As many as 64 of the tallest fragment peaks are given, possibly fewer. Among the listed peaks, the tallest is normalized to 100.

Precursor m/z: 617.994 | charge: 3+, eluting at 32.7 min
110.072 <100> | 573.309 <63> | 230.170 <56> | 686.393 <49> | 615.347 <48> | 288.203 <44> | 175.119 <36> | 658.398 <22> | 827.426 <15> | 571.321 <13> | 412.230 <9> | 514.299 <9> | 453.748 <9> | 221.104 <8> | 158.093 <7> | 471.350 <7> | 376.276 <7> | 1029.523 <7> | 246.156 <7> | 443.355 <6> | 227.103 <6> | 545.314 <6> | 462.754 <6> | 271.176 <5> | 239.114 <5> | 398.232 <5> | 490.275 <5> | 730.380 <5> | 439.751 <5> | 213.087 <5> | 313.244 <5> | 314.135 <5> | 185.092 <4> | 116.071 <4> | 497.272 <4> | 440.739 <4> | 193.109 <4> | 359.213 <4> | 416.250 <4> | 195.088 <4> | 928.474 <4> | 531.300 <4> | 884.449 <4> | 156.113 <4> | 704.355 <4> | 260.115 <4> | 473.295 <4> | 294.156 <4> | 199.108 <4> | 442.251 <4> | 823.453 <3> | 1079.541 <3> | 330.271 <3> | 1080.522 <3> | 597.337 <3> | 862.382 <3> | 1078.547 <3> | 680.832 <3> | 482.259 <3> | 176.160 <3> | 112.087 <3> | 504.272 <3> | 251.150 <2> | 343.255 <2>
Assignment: (tmt)-DK(succ)IHTTPDTPEIR, probability 0.85
Chemical formula: C77[13C]4H131N20[15N]O28
Explained intensity: 80%
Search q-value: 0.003
Protein: Nebulin (Neb, A0A571BF58)
Residues: 5754-5766
Residues the ladder does not order: D1-K2, P10-E11
Peaks accounted for:
mz,ion
110.072,H immonium
573.309,b2
230.170,intact tag
686.393,b3
615.347,y5
288.203,y2
175.119,y1
658.398,a3
827.426,y7
412.230,b4++
514.299,y4
453.748,b5-H2O++
221.104,int(HT-H2O)
158.093,y1-NH3
1029.523,y9
227.103,int(PE)
545.314,a2
462.754,b5++
271.176,y2-NH3
239.114,int(HT)
730.380,y6
213.087,int(PD)
314.135,int(TPD)
185.092,int(PD-CO)
497.272,y4-NH3
928.474,y8
199.108,int(TP)
823.453,b4
597.337,y5-H2O
112.087,R-NH3 immonium
504.272,b6-H2O++
251.150,int(IH)

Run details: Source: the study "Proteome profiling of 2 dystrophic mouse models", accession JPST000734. Sample organism: Mus musculus. Experimental condition: strain: C57BL/6 background; material: tibialis anterior muscle; health: mixed: healthy and Duchenne muscular dystrophy models; time: 16 weeks of age; multiplexed genotypes: wild type, mdx, mdx52 (3 mice each); fraction: IEF fraction 29. The protein sample was treated with trypsin for digestion. Fragmentation: HCD; instrument: Q Exactive.